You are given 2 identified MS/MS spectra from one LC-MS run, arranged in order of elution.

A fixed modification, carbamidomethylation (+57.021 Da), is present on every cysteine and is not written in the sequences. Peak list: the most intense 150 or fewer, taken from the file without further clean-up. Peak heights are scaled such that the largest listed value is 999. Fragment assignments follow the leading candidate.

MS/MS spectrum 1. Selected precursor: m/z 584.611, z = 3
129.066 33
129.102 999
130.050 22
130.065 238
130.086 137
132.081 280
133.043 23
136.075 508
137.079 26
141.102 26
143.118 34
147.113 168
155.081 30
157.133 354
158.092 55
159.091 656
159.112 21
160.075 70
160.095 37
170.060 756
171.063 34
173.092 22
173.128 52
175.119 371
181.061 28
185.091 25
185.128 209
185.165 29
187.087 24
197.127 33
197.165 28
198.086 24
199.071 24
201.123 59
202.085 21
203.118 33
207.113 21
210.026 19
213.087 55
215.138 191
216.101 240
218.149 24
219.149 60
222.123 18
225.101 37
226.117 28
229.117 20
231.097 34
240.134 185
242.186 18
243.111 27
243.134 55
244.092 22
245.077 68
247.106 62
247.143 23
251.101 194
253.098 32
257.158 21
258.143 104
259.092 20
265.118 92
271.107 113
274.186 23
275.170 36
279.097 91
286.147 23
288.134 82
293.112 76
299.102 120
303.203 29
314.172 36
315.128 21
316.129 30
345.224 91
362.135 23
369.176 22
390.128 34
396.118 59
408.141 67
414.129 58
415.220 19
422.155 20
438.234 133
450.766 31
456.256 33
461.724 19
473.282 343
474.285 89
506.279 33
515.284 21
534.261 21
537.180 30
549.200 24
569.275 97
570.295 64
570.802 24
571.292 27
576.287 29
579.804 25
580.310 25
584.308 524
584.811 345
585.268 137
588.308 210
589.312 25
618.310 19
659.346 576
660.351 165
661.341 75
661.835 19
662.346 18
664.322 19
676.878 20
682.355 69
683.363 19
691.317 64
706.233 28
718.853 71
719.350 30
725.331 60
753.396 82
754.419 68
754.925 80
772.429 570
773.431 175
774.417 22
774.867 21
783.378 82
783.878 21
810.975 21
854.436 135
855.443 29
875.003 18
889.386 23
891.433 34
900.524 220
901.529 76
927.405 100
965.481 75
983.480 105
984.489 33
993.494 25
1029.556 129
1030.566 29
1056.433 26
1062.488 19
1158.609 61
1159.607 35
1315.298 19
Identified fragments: {"175.119": "y1", "274.186": "y2", "345.224": "y3", "473.282": "y4", "588.308": "y5", "659.346": "y6", "772.429": "y7", "900.524": "y8", "450.766": "y8++", "515.284": "y9++", "1158.609": "y10", "579.804": "y10++", "661.341": "y11++", "718.853": "y12++", "783.378": "y13++", "316.129": "b2", "158.092": "y1-NH3", "257.158": "y2-NH3", "456.256": "y4-NH3", "570.295": "y5-H2O", "286.147": "y5-NH3++", "754.419": "y7-H2O", "506.279": "y9-H2O++", "774.867": "y13-NH3++", "288.134": "a2", "315.128": "internal ADQ", "390.128": "internal EDY-H2O", "408.141": "internal EDY", "422.155": "internal YEE", "537.180": "internal EDYE", "136.075": "Y immonium", "159.091": "W immonium", "137.079": "Y immonium 13C", "160.095": "W immonium 13C", "474.285": "y4 13C", "580.310": "y10++ 13C", "589.312": "y5 13C", "660.351": "y6 13C", "719.350": "y12++ 13C", "773.431": "y7 13C", "783.878": "y13++ 13C", "901.529": "y8 13C", "1159.607": "y10 13C"}
Leading candidate: WEDYEEKLADQAVR [confident]
Likely interfering peptide: ALETALMYGAK, charge 2, m/z 584.31; its peaks: y1 147.113, b2 185.128, y2 218.149, y3 275.170, b3 314.172, b4 415.220, y4 438.234, y5 569.275, y6 682.355, y7 753.396, y9 983.480

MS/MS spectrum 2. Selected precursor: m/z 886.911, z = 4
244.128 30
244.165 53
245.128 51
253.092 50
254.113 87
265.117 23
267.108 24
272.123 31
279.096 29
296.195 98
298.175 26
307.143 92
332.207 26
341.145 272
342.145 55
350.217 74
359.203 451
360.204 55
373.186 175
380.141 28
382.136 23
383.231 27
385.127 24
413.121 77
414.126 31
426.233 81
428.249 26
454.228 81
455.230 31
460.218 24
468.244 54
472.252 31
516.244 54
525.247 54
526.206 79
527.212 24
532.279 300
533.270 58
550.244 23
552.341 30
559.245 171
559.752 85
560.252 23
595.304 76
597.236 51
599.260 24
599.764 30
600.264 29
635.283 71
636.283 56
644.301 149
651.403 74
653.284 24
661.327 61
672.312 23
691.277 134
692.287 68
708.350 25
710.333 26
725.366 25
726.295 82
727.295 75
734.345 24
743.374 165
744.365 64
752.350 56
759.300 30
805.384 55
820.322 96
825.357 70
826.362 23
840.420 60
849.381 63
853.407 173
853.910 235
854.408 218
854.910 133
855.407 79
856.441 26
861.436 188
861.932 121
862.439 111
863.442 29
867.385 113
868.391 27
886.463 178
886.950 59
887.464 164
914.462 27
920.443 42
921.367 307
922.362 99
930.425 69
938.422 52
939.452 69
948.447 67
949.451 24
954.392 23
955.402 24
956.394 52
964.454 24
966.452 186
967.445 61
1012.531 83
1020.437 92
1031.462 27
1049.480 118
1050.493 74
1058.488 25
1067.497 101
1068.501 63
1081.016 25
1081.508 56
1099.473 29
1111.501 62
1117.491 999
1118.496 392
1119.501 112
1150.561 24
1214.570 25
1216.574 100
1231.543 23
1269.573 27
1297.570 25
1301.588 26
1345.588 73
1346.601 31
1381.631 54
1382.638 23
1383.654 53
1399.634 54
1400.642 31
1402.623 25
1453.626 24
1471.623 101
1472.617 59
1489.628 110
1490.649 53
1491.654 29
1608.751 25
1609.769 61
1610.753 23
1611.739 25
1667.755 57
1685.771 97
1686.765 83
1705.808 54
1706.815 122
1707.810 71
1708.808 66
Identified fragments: {"359.203": "y3", "691.277": "y6", "820.322": "y7", "921.367": "y8", "1020.437": "y9", "1117.491": "y10", "559.245": "y10++", "1216.574": "y11", "930.425": "y17++", "653.284": "b6", "752.350": "b7", "867.385": "b8", "966.452": "b9", "1067.497": "b10", "1345.588": "b12", "1402.623": "b13", "1489.628": "b14", "1685.771": "b16", "1214.570": "b23++", "245.128": "y2-NH3", "1099.473": "y10-H2O", "550.244": "y10-H2O++", "635.283": "b6-H2O", "734.345": "b7-H2O", "849.381": "b8-H2O", "948.447": "b9-H2O", "1049.480": "b10-H2O", "525.247": "b10-H2O++", "1471.623": "b14-H2O", "1667.755": "b16-H2O", "254.113": "internal PSS-H2O", "265.117": "internal TY", "272.123": "internal PSS", "279.096": "internal YD", "296.195": "internal VPV", "298.175": "internal PVT", "373.186": "internal PFQ", "380.141": "internal TYD", "460.218": "internal SPFQ", "468.244": "internal PVPSS", "472.252": "internal PFQV", "516.244": "internal PSSPF", "644.301": "internal PSSPFQ", "360.204": "y3 13C", "559.752": "y10++ 13C", "560.252": "y10++ 13C2", "636.283": "b6-H2O 13C", "692.287": "y6 13C", "868.391": "b8 13C", "922.362": "y8 13C", "949.451": "b9-H2O 13C", "1050.493": "b10-H2O 13C", "1068.501": "b10 13C", "1118.496": "y10 13C", "1119.501": "y10 13C2", "1346.601": "b12 13C", "1472.617": "b14-H2O 13C", "1686.765": "b16 13C"}
Leading candidate: EEGLHSVDVTYDGSPVPSSPFQVPVTEGCDPSR [probable]

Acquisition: The specimen is from Homo sapiens. Sample conditions: clinical group: rheumatoid arthritis; material: CD8+ T cells; method: LC-MS/MS Q Exactive. Fragmentation was done with HCD.